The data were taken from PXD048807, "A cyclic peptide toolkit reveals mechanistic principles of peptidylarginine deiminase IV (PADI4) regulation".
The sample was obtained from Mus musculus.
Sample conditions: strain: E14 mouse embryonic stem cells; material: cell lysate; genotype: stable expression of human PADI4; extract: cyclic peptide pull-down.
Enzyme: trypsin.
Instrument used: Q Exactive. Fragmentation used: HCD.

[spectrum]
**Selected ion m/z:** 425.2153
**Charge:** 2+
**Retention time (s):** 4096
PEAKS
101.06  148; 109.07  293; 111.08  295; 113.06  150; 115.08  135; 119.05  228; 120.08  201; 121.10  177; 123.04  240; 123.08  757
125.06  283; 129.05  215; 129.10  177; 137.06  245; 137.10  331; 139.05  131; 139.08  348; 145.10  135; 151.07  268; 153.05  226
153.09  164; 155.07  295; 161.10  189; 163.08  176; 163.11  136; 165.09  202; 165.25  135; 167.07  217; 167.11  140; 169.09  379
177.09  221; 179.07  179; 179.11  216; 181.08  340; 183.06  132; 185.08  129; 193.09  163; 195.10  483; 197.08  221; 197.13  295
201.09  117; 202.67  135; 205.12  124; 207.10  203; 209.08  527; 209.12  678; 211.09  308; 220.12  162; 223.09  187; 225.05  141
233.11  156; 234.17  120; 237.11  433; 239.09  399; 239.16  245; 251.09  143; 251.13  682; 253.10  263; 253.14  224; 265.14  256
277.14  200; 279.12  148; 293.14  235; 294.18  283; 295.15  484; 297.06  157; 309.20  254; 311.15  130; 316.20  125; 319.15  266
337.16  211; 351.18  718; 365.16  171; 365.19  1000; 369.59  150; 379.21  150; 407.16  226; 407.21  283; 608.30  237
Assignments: 407.21: y3+ +TMR
Shortlist:
1. KQGETMR | uncertain